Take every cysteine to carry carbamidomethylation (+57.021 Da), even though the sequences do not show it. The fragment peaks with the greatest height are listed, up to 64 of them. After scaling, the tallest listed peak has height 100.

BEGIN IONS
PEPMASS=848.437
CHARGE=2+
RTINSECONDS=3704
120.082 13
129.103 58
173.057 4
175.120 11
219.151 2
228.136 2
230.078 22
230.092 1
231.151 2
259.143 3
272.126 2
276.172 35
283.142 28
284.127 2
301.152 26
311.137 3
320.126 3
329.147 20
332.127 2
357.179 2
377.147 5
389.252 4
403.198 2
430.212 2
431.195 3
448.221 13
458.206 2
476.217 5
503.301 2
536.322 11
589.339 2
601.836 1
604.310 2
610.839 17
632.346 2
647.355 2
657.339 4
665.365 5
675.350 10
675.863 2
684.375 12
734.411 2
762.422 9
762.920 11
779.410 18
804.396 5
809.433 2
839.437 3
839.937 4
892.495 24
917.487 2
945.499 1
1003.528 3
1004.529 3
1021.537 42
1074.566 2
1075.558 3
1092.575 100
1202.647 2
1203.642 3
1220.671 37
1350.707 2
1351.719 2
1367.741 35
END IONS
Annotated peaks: y1 +R (175.120), y2 +T (276.172), y3 +L (389.252), y4 +F (536.322), y5 +E (665.365), y6 +N (779.410), y7 +L (892.495), y8 +E (1021.537), y9 +A (1092.575), y10 +K (1220.671), y10^2 (610.839), y11 +F (1367.741), y11^2 (684.375), y13^2 +GV (762.422), b2 +GD (173.057), b3 +G (230.078), b4 +V (329.147), b5 +F (476.217), b6 +K (604.310), b7 +A (675.350), b8 +E (804.396), y2-17 (259.143), y5-18 (647.355), y8-18 (1003.528), y9-18 (1074.566), y9-17 (1075.558), y10-17 (1203.642), y10-18^2 (601.836), y11-17 (1350.707), y11-17^2 (675.863), b4-18 (311.137), b5-18 (458.206), b7-18 (657.339), a4 (301.152), a5 (448.221), p-18^2 (839.437), p-17^2 (839.937), internal-LN (228.136), internal-DGV (272.126), internal-ELN (357.179), imm. F (120.082), y13^2 isotope (762.920), y8-18 isotope (1004.529), y11-17 isotope (1351.719)
Hits:
1. GDGVFKAELNEFLTR	0.99
PTMs: none
Chemical formula: C76H118N20O24
Theoretical neutral mass: 1694.8628 Da
Explained intensity: 81%
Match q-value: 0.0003
Termini: one end was not made by the enzyme

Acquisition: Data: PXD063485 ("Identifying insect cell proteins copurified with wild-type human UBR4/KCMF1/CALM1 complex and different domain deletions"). The biological material was derived from Trichoplusia ni. Recorded for this sample: strain: High Five cells; material: purified recombinant human UBR4/KCMF1/CALM1 complex with copurified insect proteins; extract: HisTrap affinity and size-exclusion purification. Peptides were generated by digestion with trypsin. Spectra were recorded on Orbitrap Exploris 480 using HCD fragmentation.